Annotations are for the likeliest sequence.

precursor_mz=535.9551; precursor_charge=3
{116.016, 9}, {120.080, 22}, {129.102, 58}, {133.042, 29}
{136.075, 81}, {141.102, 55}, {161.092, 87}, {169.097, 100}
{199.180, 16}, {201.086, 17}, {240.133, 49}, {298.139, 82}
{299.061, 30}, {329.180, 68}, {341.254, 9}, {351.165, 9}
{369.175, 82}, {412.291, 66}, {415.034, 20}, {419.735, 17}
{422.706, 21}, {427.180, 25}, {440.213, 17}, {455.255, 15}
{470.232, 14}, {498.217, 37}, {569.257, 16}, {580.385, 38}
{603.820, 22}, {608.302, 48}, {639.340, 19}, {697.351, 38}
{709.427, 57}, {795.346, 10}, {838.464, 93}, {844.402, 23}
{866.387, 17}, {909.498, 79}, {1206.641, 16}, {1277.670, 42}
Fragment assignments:
m/z 161.09: y2 +AA
m/z 329.18: y4 +PA
m/z 697.35: y8
m/z 341.25: b3 +KVL
m/z 412.29: b4 +A
m/z 580.39: b6 +PA
m/z 709.43: b7 +E
m/z 838.46: b8 +E
m/z 419.74: b8++
m/z 909.50: b9 +A
m/z 455.26: b9++
m/z 1206.64: b12 +PAE
m/z 603.82: b12++
m/z 1277.67: b13 +A
m/z 639.34: b13++
m/z 141.10: internal-AP-CO
m/z 169.10: internal-AP
m/z 201.09: internal-AE
m/z 240.13: internal-APA
m/z 298.14: internal-PAE
m/z 369.18: internal-APAE
m/z 427.18: internal-PAEE
m/z 498.22: internal-PAEEA
Plausible peptides:
- KVLAPAEEAPAEAPAAA - 0.99
Theoretical neutral mass: 1604.8410 Da
Precursor error: +1.5 ppm
Explained intensity: 72%
Backbone bonds with an ion: 9 of 16
Precursor neutral mass: 1604.843 Da
Order not shown by the fragments: K1-L3, P5-A6, P10-E12, P14-A15

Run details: Sample details: organism: Tityus metuendus; material: crude soluble venom; extract: multi-enzymatic limited digestion (trypsin, Glu-C, chymotrypsin); method: nanoLC-MS/MS, Q Exactive Plus, positive mode, DDA Top12. Frag. method: HCD.